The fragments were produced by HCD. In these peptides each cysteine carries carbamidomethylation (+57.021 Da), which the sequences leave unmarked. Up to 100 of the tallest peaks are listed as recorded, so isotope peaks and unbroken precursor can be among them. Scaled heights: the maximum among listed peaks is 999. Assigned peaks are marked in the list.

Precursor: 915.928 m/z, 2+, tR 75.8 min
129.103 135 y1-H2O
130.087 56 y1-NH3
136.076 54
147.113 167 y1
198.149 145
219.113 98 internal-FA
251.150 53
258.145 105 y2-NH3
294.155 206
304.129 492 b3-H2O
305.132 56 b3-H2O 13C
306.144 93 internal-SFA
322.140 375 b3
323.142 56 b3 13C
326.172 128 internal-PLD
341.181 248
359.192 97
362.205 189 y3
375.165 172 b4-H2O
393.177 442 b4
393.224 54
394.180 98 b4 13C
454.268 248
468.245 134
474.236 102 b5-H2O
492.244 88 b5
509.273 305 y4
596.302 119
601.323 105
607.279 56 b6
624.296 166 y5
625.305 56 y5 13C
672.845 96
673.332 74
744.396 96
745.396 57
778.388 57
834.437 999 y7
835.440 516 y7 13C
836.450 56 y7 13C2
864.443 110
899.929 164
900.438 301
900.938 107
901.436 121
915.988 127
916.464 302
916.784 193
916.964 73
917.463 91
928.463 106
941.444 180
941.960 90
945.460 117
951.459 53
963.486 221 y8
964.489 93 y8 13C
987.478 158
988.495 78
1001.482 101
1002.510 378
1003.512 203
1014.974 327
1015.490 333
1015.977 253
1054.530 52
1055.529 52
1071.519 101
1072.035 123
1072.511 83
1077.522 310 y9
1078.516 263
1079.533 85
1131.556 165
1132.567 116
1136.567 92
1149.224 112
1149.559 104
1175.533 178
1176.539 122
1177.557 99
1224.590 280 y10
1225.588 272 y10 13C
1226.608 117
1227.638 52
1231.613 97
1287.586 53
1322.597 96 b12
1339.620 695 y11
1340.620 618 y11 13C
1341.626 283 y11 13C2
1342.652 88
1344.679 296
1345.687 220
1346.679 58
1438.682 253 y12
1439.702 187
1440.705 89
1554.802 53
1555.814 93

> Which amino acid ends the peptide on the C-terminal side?
Lysine (K)

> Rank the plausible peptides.
SSFAVDFNEPLDFSQK (prob. 99%)

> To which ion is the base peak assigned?
Identity of m/z 834.437: y7 - the last 7 residues (PLDFSQK), charge 1+.